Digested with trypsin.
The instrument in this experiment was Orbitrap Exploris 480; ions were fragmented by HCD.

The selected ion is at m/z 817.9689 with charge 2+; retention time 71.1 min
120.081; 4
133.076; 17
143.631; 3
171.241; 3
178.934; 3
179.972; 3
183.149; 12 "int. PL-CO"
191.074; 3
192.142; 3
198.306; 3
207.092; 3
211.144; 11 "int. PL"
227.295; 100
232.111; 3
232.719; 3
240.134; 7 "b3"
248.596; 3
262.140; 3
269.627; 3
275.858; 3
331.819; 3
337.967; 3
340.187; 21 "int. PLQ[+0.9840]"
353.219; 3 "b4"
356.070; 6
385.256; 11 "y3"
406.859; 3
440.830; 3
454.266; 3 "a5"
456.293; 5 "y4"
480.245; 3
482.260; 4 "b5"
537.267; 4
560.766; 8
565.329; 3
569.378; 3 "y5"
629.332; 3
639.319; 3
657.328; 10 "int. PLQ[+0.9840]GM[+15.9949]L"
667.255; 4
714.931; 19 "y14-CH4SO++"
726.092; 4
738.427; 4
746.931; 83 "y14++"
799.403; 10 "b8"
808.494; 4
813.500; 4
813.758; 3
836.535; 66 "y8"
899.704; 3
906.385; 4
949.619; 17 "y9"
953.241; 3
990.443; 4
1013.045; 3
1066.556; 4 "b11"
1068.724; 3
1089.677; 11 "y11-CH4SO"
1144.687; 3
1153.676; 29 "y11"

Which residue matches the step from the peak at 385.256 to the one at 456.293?
Taking the difference yields 71.037, in agreement with alanine (A), residue mass 71.037.

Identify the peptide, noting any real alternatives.
AAPLQ[+0.9840]GM[+15.9949]LPGLLAPLR
Confidence: confident, 99%

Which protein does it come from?
Collagen alpha-3(VI) chain (COL6A3, P12111), residues 610 to 625.

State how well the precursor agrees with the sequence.
Calculated m/z: 817.9686; error: +0.4 ppm.

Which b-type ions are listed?
b3, b4, b5, b8 and b11.

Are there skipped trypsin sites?
There are none.